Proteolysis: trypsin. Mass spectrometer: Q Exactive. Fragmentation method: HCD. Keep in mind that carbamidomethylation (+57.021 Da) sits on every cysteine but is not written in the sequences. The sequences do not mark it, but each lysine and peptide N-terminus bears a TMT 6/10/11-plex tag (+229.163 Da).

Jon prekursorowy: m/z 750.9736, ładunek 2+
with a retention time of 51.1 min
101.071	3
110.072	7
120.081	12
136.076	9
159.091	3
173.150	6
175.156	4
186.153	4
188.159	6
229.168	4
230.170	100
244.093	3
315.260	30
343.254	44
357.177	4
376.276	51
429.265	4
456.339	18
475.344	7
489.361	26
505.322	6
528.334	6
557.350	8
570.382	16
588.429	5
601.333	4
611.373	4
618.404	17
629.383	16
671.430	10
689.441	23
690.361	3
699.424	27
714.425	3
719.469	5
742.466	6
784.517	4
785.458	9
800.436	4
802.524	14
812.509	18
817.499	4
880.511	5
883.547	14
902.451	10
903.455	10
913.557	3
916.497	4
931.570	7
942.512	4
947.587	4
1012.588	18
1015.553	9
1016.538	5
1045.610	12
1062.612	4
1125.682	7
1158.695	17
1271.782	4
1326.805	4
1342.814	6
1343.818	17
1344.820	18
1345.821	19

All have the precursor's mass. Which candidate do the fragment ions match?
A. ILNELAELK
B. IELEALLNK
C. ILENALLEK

Answer: A

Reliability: confident
Ion assignments: [(376.276, "y1+ +K"), (489.361, "y2+ +L"), (618.404, "y3+ +E"), (689.441, "y4+ +A"), (802.524, "y5+ +L"), (931.570, "y6+ +E"), (1045.610, "y7+ +N"), (1158.695, "y8+ +L"), (343.254, "b1+ +I"), (456.339, "b2+ +L"), (570.382, "b3+ +N"), (699.424, "b4+ +E"), (812.509, "b5+ +L"), (883.547, "b6+ +A"), (1012.588, "b7+ +E"), (1125.682, "b8+ +L"), (671.430, "y4-H2O+"), (784.517, "y5-H2O+"), (913.557, "y6-H2O+"), (315.260, "a1+"), (742.466, "parent-NH3++"), (244.093, "internal NE"), (357.177, "internal LNE"), (230.170, "cleaved tag")]